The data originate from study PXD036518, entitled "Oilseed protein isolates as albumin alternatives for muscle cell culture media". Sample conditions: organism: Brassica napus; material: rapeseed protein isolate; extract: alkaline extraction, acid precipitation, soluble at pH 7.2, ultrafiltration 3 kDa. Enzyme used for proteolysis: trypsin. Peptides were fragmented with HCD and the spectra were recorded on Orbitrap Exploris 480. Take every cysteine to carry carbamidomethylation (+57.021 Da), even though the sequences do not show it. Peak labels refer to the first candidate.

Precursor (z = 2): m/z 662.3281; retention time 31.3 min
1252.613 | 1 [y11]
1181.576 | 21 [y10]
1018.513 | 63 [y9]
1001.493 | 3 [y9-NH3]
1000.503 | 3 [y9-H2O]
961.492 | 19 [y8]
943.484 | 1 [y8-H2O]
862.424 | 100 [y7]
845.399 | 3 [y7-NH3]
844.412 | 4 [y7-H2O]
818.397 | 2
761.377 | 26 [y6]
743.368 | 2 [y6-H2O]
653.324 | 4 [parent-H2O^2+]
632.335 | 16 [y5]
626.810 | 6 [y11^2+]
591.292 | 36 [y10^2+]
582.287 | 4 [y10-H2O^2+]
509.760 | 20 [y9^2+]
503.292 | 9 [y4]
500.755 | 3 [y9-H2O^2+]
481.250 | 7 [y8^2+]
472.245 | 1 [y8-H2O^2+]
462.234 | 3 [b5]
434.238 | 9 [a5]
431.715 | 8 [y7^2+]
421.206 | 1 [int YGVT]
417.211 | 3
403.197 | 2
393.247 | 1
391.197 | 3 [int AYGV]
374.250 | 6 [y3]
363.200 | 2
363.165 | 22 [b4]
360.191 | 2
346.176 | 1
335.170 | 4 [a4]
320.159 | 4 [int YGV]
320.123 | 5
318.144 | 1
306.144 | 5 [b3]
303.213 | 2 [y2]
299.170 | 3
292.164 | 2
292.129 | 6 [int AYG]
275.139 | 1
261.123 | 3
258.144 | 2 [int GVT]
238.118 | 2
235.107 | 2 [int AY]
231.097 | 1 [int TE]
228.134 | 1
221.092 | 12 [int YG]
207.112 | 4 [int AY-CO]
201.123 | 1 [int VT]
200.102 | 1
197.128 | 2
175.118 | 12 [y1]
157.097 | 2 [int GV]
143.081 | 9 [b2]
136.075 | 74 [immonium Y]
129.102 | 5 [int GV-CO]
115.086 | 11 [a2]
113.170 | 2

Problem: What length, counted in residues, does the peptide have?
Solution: 12 residues in total.

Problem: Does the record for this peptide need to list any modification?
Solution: Modifications to report: none.

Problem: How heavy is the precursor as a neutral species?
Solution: Neutral mass = 2 × (m/z − 1.00728) = 1322.642 Da.

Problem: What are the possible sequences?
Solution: AAYGVTEEEAKR (almost certain, 99%)

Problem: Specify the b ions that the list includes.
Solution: b2, b3, b4 and b5.

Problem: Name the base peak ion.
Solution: The peak at m/z 862.424 is y7: the last 7 residues (TEEEAKR), charge 1+.

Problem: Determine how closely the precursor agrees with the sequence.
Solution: Error in ppm: -3.8 (calculated m/z 662.3306).

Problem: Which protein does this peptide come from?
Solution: 11S globulin (HID58_036973, A0ABQ8C9A8, Brassica napus), residues 418 to 429 (not unique: other genes encoding it, 3).